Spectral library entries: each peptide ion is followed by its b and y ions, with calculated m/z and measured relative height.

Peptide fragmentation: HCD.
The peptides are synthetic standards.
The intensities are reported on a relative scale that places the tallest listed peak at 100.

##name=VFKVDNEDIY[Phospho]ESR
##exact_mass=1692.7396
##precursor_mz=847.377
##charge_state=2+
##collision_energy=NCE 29
m/z	intensité	attribution
175.119	5	y1
247.144	11	b2
262.151	16	y2
375.239	15	b3
391.194	5	y3
474.307	38	b4
589.334	18	b5
634.223	17	y4
703.377	4	b6
724.309	100	y11^2+
747.307	21	y5
797.843	45	y12^2+
832.420	6	b7
862.334	25	y6
947.447	10	b8
991.377	13	y7
1060.531	3	b9
1105.420	35	y8
1220.447	85	y9
1319.515	71	y10
1432.603	5	b11
1447.610	12	y11

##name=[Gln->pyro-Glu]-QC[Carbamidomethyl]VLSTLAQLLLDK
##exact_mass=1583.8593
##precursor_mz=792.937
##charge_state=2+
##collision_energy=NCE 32
m/z	intensité	attribution
147.113	7	y1
262.140	19	y2
272.070	57	b2
371.138	100	b3
375.224	23	y3
484.222	37	b4
488.308	18	y4
571.254	9	b5
601.392	13	y5
729.451	11	y6
785.386	2	b7
800.488	32	y7
856.423	3	b8
913.572	19	y8
1014.619	27	y9
1097.566	5	b10
1101.651	46	y10
1214.735	10	y11

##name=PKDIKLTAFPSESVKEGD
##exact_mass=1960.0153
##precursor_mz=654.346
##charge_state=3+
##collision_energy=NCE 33
m/z	intensité	attribution
134.045	14	y1
191.066	5	y2
226.155	24	b2
320.109	3	y3
341.182	14	b3
348.226	3	b6^2+
398.750	5	b7^2+
434.269	15	b8^2+
448.204	48	y4
454.266	14	b4
474.219	100	y9^2+
507.803	22	b9^2+
547.272	12	y5
547.754	9	y10^2+
556.329	5	b10^2+
582.361	10	b5
599.845	2	b11^2+
634.304	24	y6
664.366	3	b12^2+
695.445	9	b6
707.882	3	b13^2+
763.347	18	y7
796.493	5	b7
810.928	2	y15^2+
850.379	39	y8
867.530	15	b8
932.489	2	y17^2+
947.432	63	y9
1014.598	35	b9
1094.500	6	y10
1165.537	2	y11
1266.585	3	y12
1379.669	1	y13

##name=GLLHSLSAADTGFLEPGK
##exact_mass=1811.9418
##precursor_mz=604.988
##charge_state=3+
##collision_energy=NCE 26
m/z	intensité	attribution
147.113	3	y1
171.113	2	b2
204.134	7	y2
301.187	100	y3
345.695	8	y6^2+
390.224	7	b8^2+
421.256	6	b4
424.729	11	y8^2+
425.743	8	b9^2+
430.230	22	y4
482.243	3	y9^2+
483.256	15	b10^2+
508.288	4	b5
517.761	2	y10^2+
533.780	21	b11^2+
543.314	43	y5
553.280	17	y11^2+
562.291	8	b12^2+
621.372	10	b6
635.825	7	b13^2+
690.382	40	y6
692.367	5	b14^2+
708.404	13	b7
747.404	69	y7
756.888	4	b15^2+
779.441	25	b8
848.451	22	y8
850.478	26	b9
963.478	19	y9
965.505	26	b10
1034.515	5	y10
1066.553	3	b11
1105.552	7	y11
1123.574	15	b12
1270.643	5	b13

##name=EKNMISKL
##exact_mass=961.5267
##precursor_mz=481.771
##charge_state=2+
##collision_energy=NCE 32
m/z	intensité	attribution
132.102	54	y1
258.145	12	b2
260.197	63	y2
347.229	100	y3
372.188	24	b3
416.223	29	b7^2+
417.249	22	y7^2+
460.313	49	y4
503.228	17	b4
591.353	36	y5
616.312	13	b5
703.344	8	b6
705.396	82	y6